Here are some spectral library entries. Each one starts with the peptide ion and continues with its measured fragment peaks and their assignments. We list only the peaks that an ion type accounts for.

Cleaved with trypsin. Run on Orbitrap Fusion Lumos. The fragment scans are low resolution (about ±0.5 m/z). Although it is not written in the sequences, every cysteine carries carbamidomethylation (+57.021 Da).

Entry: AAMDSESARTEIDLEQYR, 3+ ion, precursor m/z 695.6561
175.10, 2 y1
389.25, 2 b4
466.26, 2 y3
595.43, 4 y4
661.81, 3 y10^2
697.71, 4 y11^2
708.47, 11 y5
741.14, 21 y12^2
805.71, 17 y13^2
823.46, 9 y6
849.24, 64 y14^2
897.69, 13 y15-H2O^2
906.72, 100 y15^2
936.51, 6 y7
972.19, 77 y16^2
998.66, 2 y17-H2O^2
1007.65, 12 y17^2
1065.60, 2 y8
1149.57, 3 b11
1166.65, 3 y9
Probability: 99%